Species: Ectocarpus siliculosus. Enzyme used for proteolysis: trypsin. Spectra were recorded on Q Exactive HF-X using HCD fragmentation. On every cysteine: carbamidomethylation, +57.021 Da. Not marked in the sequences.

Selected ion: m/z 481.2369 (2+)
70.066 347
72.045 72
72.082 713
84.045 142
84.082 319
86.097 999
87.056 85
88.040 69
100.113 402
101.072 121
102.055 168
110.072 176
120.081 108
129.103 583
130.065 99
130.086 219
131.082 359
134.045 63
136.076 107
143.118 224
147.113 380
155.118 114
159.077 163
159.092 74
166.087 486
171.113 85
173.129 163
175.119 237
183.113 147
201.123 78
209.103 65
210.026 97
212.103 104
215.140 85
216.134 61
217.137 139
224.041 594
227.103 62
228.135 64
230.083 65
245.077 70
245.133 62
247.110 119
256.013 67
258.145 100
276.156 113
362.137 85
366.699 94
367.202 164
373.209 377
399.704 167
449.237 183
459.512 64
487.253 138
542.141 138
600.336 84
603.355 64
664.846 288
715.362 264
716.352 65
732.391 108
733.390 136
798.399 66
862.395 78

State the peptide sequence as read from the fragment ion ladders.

The precursor ion at m/z 481.2369 carries charge 2+, so its neutral mass is 960.459 Da.

y series, read from the C-terminus, beginning at water plus a proton (19.018):
y1 147.113: +128.095 = K
y2 276.156: +129.043 = E
y3 373.209: +97.053 = P
y4 487.253: +114.044 = N
y5 600.336: +113.083 = L/I
y6 715.362: +115.026 = D
y7 862.395: +147.033 = M(+15.99)
From the final y ion to the full peptide (MH+): 99.07 = V

Starting from a proton (1.007), the b series reads from the N-terminus:
b2 247.110: +246.103 = possibly M(+15.99) + V (order not shown)
b3 362.137: +115.027 = D

VM(+15.99)DINPEK, calculated mass 960.459 Da, is the peptide that was matched. The steps do not tell L from I, so the letters chosen there are not shown by the ladders.

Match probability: 99%
Ions assigned: {"147.113": "y1", "276.156": "y2", "373.209": "y3", "487.253": "y4", "600.336": "y5", "715.362": "y6", "862.395": "y7", "247.110": "b2", "362.137": "b3", "129.103": "y1-H2O", "130.086": "y1-NH3", "258.145": "y2-H2O", "798.399": "y7-CH4SO", "183.113": "b2-CH4SO", "449.237": "prec-CH4SO^2", "70.066": "imm P", "72.082": "imm V", "84.045": "imm E-H2O", "84.082": "imm K-NH3", "86.097": "imm L/I", "87.056": "imm N", "88.040": "imm D", "102.055": "imm E"}